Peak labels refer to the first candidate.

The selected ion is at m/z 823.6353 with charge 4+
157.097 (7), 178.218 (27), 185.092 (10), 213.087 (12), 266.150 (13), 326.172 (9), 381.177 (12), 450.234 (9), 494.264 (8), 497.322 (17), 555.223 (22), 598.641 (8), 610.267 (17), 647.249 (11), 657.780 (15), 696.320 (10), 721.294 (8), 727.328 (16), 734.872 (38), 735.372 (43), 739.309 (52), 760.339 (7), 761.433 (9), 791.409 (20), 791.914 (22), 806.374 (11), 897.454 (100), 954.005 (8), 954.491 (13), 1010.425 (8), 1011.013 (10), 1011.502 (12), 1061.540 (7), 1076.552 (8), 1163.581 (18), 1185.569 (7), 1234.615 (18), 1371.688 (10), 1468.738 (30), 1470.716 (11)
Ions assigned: y4 at 497.322, y6 +TY at 761.433, y8 +WE at 1076.552, y9 +S at 1163.581, y10 +A at 1234.615, y11 +H at 1371.688, y12 +P at 1468.738, y12++ at 734.872, y13++ +I at 791.409, y15++ +PD at 897.454, y15+++ at 598.641, y16++ +L at 954.005, y17++ +N at 1011.013, y18++ +T at 1061.540, b2 +PS at 185.092, b5 +PPA at 450.234, b6 +C[+57.0215] at 610.267, b7 +E at 739.309, b10 +PSS at 1010.425, b7-H2O at 721.294, a2 at 157.097, int PD at 213.087, int PPA at 266.150, int LPD at 326.172, int PPAC[+57.0215]E at 555.223, int PSSC[+57.0215]TN at 647.249, y12++ isotope at 735.372, y13++ isotope at 791.914
Match: PSPPAC[+57.0215]EPSSC[+57.0215]TNLPDIPHASWETYPRPK, 0.99
Monoisotopic mass: 3290.5125 Da
Error: -0.1 ppm
Cleavages seen: 17 of 28
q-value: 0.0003
Specificity: one end was not made by the enzyme

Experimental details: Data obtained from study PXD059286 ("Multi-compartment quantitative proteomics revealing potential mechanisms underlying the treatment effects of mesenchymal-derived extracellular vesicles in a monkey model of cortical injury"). Sample: Macaca mulatta. Experimental condition: material: depleted plasma; health: cortical injury of primary motor cortex; time: 14 days after injury (before second infusion). The protein sample was treated with trypsin for digestion. Instrument: Orbitrap Fusion Lumos, HCD.